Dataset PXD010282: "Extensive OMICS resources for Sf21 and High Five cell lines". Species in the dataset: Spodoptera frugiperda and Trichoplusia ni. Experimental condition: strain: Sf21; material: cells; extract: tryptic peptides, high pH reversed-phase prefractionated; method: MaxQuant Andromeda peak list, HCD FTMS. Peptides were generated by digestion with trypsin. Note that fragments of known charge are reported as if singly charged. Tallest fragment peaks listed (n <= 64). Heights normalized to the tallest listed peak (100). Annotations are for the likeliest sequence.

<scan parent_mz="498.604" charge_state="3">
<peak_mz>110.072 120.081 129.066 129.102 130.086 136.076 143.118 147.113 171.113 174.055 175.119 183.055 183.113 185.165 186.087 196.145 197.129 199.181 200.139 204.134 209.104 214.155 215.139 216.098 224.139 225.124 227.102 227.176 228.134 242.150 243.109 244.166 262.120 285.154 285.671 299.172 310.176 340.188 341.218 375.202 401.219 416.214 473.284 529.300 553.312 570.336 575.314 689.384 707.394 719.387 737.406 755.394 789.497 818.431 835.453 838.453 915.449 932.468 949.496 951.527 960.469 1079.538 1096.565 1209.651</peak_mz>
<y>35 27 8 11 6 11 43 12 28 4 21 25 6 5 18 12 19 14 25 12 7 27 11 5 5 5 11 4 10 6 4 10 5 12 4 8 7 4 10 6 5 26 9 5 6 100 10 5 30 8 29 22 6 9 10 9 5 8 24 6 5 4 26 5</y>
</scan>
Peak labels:
- 110.072: H immonium
- 120.081: F immonium
- 143.118: a2
- 171.113: b2
- 175.119: y1
- 186.087: int. AN
- 200.139: int. NL-CO
- 214.155: int. LQ-CO
- 228.134: int. NL
- 242.150: int. LQ
- 243.109: int. NQ
- 262.120: int. FN
- 285.154: b3
- 285.671: y5++
- 299.172: int. ANL
- 375.202: int. NLF
- 473.284: y4
- 553.312: y5-NH3
- 570.336: y5
- 707.394: y6
- 818.431: y7-NH3
- 835.453: y7
- 932.468: y8-NH3
- 949.496: y8
- 1079.538: y9-NH3
- 1096.565: y9
- 1209.651: y10
Candidate: VANLFNQHPGLQR, 99%
PTMs: none
Formula: C66H104N22O18
Intensity explained: 58%
Cleavages seen: 9 of 12
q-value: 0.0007
Stretches of unproven order: V1-A2, G10-Q12